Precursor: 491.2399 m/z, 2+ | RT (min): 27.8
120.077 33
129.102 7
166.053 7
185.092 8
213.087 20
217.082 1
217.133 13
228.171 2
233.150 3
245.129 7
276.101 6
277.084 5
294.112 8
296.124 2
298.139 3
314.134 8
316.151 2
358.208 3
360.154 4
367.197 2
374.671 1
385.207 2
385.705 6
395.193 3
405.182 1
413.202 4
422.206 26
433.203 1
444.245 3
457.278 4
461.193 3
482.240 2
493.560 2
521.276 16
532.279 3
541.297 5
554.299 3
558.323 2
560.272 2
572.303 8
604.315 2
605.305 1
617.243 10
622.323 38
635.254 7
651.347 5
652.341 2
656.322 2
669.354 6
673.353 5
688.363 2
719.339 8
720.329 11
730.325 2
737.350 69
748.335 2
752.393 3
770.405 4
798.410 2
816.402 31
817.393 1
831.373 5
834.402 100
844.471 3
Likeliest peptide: FPDTVKQM(+15.99)
P(correct): 99%
PTMs: oxidation on M8
Precursor mass error: +1.6 ppm
Backbone bonds with an ion: 7 of 7
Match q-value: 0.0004
Labelled peaks: 166.053 is y1, 294.112 is y2, 422.206 is y3, 521.276 is y4, 622.323 is y5, 737.350 is y6, 834.402 is y7, 245.129 is b2, 360.154 is b3, 560.272 is b5, 688.363 is b6, 276.101 is y2-H2O, 277.084 is y2-NH3, 358.208 is y3-CH4SO, 405.182 is y3-NH3, 457.278 is y4-CH4SO, 558.323 is y5-CH4SO, 604.315 is y5-H2O, 673.353 is y6-CH4SO, 719.339 is y6-H2O, 720.329 is y6-NH3, 770.405 is y7-CH4SO, 798.410 is b7-H2O, 217.133 is a2, 532.279 is a5, 185.092 is PD-CO internal, 213.087 is PD internal, 217.082 is DT internal, 228.171 is VK internal, 296.124 is PDT-H2O internal, 298.139 is DTV-H2O internal, 314.134 is PDT internal, 316.151 is DTV internal, 413.202 is PDTV internal, 444.245 is DTVK internal, 541.297 is PDTVK internal, 669.354 is PDTVKQ internal

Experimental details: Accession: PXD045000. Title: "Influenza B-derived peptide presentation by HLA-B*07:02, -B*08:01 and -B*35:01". organism=Homo sapiens. Sample conditions: strain: C1R.B*35:01; material: B-lymphoblastoid cells; genotype: transfected with HLA-B*35:01; treatment: uninfected; extract: HLA class I peptides immunopurified with W6/32 antibody; fraction: pool 4. Data were acquired on peptides that had not been treated with a protease. Note that the instrument was Q Exactive.